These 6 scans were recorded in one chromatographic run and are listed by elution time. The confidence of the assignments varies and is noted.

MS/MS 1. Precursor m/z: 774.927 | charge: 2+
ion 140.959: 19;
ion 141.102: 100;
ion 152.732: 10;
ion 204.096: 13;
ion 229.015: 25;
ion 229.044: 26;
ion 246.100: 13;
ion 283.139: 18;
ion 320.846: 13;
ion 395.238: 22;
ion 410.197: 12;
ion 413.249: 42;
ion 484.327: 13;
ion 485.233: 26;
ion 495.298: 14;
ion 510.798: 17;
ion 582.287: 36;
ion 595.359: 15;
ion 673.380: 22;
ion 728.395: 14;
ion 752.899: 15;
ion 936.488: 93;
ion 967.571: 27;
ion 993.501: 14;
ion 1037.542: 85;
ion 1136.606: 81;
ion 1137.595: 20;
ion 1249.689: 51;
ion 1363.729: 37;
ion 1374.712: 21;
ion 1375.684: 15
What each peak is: {"204.096": "y2", "283.139": "b2-NH3", "395.238": "b3-H2O", "413.249": "b3", "485.233": "y5", "495.298": "b4-NH3", "582.287": "y6", "595.359": "b5-H2O", "673.380": "b12²⁺", "936.488": "y9", "967.571": "b8", "1037.542": "y10", "1136.606": "y11", "1249.689": "y12", "1363.729": "y13"}
First choice: (cam)-KNIVTPRTPPPSQG - 85%
Share of listed intensity explained: 63%
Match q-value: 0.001

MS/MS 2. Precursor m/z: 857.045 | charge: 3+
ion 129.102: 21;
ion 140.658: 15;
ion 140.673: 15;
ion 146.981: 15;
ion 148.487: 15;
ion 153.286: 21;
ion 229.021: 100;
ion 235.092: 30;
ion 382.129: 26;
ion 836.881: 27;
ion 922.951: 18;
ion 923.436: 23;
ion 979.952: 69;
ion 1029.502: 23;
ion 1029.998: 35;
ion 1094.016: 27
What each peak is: {"235.092": "y2", "382.129": "y3", "836.881": "b15²⁺", "979.952": "b18²⁺", "1029.502": "b19²⁺", "1029.998": "b19²⁺+i", "1094.016": "b20²⁺"}
First choice: KGLSGERAVEEEEEETANVEM(ox)SE as its M+1 isotope - 60%

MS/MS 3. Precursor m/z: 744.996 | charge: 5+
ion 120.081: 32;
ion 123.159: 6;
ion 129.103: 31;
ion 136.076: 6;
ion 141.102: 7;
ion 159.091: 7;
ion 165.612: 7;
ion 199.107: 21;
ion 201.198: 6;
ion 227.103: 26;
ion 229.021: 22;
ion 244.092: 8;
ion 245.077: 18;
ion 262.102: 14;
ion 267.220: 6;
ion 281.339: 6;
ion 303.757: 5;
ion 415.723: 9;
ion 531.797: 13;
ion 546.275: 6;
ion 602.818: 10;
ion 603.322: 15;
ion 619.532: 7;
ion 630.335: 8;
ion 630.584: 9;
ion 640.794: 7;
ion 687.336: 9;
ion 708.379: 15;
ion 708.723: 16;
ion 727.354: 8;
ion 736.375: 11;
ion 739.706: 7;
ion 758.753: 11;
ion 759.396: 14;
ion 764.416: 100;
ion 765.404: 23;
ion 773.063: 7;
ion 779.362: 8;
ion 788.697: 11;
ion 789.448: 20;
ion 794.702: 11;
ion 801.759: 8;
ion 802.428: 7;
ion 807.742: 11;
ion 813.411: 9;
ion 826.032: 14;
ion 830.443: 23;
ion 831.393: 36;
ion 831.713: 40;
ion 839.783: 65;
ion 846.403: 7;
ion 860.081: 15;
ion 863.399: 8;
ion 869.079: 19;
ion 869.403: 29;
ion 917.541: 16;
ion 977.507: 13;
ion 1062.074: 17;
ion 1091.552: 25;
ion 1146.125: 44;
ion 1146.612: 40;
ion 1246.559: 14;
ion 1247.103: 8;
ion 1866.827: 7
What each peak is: {"120.081": "imm F", "199.107": "b2-NH3", "227.103": "internal PE", "244.092": "internal QD", "245.077": "internal DE", "415.723": "b8²⁺", "546.275": "b10²⁺", "602.818": "b11²⁺", "708.379": "y19³⁺", "759.396": "b7", "764.416": "y21³⁺", "789.448": "y7", "813.411": "b8-NH3", "830.443": "b8", "839.783": "y23³⁺", "917.541": "y8", "977.507": "b9", "1062.074": "y19²⁺", "1091.552": "b10", "1146.125": "y21²⁺"}
First choice: KSQSLTNAFNLPEPAPPRPSLSQDEVKAETIRSL - 90%
Share of listed intensity explained: 46%
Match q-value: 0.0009

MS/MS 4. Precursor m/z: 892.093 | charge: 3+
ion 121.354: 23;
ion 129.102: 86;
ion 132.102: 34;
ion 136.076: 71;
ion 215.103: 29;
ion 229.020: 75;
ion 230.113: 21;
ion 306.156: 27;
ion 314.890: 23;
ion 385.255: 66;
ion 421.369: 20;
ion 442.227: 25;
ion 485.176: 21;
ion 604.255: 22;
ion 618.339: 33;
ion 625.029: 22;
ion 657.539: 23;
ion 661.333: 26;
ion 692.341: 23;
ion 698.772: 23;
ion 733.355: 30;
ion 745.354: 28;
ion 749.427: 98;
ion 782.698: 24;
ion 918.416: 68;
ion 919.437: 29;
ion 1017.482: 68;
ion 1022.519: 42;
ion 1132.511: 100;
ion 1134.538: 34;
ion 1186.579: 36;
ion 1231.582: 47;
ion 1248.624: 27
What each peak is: {"132.102": "y1", "136.076": "imm Y", "215.103": "internal VD", "306.156": "internal PHA", "442.227": "internal VDVQ", "749.427": "y8", "918.416": "b8", "1017.482": "b9", "1022.519": "y11", "1132.511": "b10", "1231.582": "b11"}
First choice: KAALDC(cam)C(cam)VVDVQEYSADPHAIAGAL as its M+1 isotope - 90%
Share of listed intensity explained: 46%
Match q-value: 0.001

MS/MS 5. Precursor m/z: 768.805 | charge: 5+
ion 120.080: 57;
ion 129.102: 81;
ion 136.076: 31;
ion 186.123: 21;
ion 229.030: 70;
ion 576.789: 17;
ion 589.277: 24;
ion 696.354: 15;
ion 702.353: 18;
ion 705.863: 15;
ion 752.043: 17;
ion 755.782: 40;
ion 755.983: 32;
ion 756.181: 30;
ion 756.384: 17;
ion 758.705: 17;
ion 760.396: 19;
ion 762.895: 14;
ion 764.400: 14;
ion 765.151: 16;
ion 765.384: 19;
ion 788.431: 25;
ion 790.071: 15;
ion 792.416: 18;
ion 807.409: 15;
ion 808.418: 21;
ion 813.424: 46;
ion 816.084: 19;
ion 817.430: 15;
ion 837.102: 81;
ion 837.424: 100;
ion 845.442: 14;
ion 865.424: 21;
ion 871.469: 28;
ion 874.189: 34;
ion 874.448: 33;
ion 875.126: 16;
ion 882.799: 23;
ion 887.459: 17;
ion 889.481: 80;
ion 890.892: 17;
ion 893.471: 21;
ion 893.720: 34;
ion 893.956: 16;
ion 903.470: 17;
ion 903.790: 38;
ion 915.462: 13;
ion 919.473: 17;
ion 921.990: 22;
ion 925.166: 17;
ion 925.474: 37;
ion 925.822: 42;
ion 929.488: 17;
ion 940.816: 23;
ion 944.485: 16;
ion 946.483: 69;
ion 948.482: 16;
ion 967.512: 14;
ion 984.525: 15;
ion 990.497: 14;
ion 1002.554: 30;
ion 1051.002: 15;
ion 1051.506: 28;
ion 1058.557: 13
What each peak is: {"136.076": "imm Y", "576.789": "y10²⁺", "752.043": "y20³⁺", "788.431": "b7", "813.424": "y22³⁺", "837.102": "y23³⁺", "871.469": "b8-H2O", "889.481": "b8", "903.790": "y25³⁺", "915.462": "y8-NH3", "946.483": "y26³⁺", "1002.554": "b9"}
First choice: KPVVYSNTIQSLAAIVRAM(ox)DTLGIEYGDKERKADA as its M+1 isotope - 60%

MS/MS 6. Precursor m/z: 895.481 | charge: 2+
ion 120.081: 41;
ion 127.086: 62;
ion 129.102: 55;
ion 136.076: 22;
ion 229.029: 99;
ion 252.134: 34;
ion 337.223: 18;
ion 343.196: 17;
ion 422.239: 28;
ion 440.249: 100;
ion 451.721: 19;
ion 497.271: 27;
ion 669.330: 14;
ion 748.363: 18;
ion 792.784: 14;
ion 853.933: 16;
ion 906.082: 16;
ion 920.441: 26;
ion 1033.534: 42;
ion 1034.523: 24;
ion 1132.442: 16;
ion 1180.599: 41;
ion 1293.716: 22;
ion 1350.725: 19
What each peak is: {"120.081": "imm F", "127.086": "a1", "252.134": "b2", "343.196": "y4", "440.249": "y5", "497.271": "y6", "748.363": "b7", "920.441": "b9", "1033.534": "b10", "1180.599": "b11", "1350.725": "b13"}
First choice: (cam)-PPPQGDVTALFLGPPGLG - 35%

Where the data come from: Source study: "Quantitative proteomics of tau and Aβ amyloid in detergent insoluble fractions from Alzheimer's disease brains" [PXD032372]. Sample: Homo sapiens. Recorded for this sample: material: frontal cortex; clinical group: Alzheimer's disease. Enzymatic digestion was performed using Lys-N. Fragmentation was carried out by HCD, with Orbitrap Eclipse as the instrument.